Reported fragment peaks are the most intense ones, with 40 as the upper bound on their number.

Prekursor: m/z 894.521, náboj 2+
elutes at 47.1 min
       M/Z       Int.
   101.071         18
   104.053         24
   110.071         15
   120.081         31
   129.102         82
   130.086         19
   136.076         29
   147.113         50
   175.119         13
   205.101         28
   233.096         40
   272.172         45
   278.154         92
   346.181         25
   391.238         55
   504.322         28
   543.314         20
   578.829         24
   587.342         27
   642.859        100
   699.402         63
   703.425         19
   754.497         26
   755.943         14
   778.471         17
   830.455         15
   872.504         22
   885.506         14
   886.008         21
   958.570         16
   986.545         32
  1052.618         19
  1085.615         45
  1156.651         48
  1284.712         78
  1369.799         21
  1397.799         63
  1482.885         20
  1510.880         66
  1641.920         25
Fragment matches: 101.071 [imm Q], 104.053 [imm M], 129.102 [y1-H2O], 130.086 [y1-NH3], 147.113 [y1], 205.101 [a2], 233.096 [b2], 278.154 [y2], 346.181 [b3], 391.238 [y3], 504.322 [y4], 543.314 [b11²⁺], 578.829 [b12²⁺], 642.859 [b13²⁺], 699.402 [b14²⁺], 703.425 [y6], 755.943 [b15²⁺], 778.471 [y15²⁺], 830.455 [b8], 885.506 [precursor-H2O²⁺], 886.008 [precursor-NH3²⁺], 958.570 [y9], 986.545 [b10], 1085.615 [b11], 1156.651 [b12], 1284.712 [b13], 1369.799 [a14], 1397.799 [b14], 1482.885 [a15], 1510.880 [b15], 1641.920 [b16]
Plausible peptides:
#1 TMLAGSLRGVVAQLLMK: 50%
#2 TMLAGSIRGVVAQLLMK: 50%
Leucine and isoleucine cannot be told apart here.
Measured neutral mass: 1787.027 Da

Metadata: The sample material stems from Akkermansia muciniphila ATCC BAA-835. Digested with trypsin. Fragmentation by HCD; spectra measured on Orbitrap Exploris 480.